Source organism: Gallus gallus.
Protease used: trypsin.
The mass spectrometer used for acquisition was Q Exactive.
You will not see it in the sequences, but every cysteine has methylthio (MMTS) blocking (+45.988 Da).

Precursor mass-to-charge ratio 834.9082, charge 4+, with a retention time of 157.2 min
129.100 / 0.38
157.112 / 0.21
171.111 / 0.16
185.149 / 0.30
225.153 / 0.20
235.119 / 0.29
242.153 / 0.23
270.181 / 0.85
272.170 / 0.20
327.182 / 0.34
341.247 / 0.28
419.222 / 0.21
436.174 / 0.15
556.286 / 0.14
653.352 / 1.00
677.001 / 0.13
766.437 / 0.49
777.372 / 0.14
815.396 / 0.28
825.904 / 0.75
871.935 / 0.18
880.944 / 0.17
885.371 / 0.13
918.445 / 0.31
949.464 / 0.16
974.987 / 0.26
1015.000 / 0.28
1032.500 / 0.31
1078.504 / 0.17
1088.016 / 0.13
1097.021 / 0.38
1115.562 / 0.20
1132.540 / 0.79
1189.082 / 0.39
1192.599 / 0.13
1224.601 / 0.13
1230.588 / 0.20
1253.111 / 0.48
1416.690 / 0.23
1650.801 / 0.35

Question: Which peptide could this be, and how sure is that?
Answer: VGLVCGSGLGALAEDLGQPHSVDYADIPHFPR
Confidence: secure
Runners-up: none in contention

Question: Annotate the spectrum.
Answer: 129.100 [a2], 171.111 [internal-GL], 235.119 [internal-PH], 270.181 [b3], 272.170 [y2], 327.182 [y5^2+], 653.352 [y5], 766.437 [y6], 777.372 [y13^2+], 825.904 [y14^2+], 918.445 [y16^2+], 974.987 [y17^2+], 1032.500 [y18^2+], 1088.016 [y19-18^2+], 1097.021 [y19^2+], 1115.562 [y9], 1132.540 [y20^2+], 1189.082 [y21^2+], 1224.601 [y22^2+], 1230.588 [y10], 1253.111 [y23^2+], 1416.690 [y12], 1650.801 [y14]

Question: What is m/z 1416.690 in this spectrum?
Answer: That's y12 at m/z 1416.690, in other words the last 12 residues (SVDYADIPHFPR), charge 1+.

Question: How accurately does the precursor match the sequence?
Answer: Calculated m/z: 834.9090; error: -0.9 ppm.